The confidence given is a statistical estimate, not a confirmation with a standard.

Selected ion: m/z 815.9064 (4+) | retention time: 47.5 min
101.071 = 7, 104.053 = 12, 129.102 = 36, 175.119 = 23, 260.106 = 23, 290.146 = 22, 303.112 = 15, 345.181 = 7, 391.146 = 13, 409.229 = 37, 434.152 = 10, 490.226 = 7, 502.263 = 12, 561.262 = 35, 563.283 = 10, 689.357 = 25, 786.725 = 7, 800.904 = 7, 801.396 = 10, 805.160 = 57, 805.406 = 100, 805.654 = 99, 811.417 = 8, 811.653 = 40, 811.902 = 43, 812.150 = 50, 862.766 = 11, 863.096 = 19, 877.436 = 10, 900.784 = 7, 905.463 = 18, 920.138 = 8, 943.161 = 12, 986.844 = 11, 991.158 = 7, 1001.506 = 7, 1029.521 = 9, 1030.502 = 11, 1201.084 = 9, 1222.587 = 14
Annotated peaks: y(1)+ +R 175.119 | y(2)+ +D 290.146 | y(4)+ +AE 490.226 | y(5)+ +A 561.262 | y(6)+ +K 689.357 | y(6)++ 345.181 | y(7)++ +K 409.229 | y(9)++ +AD 502.263 | y(15)+++ 563.283 | y(21)+++ 786.725 | y(23)+++ +LD 862.766 | y(24)+++ +K 905.463 | y(25)+++ +L 943.161 | y(26)+++ +M 986.844 | b(2)+ +[Carbamyl]-MQ 303.112 | b(3)+ +M 434.152 | b(21)++ 1222.587 | b(23)+++ +KK 900.784 | b(26)+++ +AAE 991.158 | p-NH3++++ 811.653 | QM internal 260.106 | Imm-Q 101.071 | Imm-M 104.053 | p-NH3++++ isotope 811.902 | p-NH3++++ 2nd isotope 812.150 | y(23)+++ isotope 863.096
Call: [Carbamyl]-MQMLKLDKENALDRAEQAEADKKAAEDR
Confidence: very strong, 99%
Chemical formula: C133H226N42O49S2; Monoisotopic mass: 3259.5925 Da; Precursor mass error: +1.2 ppm; Bond coverage: 13 of 27; Protein match: Tropomyosin alpha-1 chain (TPM1, P09493); Taxon: Homo sapiens; Observed mass: 3259.596 Da; Residues whose order the peaks leave open: M1-Q2, L6-D7, K8-D13, R14-E19, A20-D21, A25-E26

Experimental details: The sample material stems from Homo sapiens. Sample details: run type: fraction series; material: ureter tissue; clinical group: healthy; extract: whole tissue protein extract, OFFGel isoelectric focusing prefractionation, tryptic digest; method: Q Exactive, 120 min reversed-phase gradient, DDA; fraction: OFFGel fraction 2. Digestion: trypsin. Fragmentation type: HCD.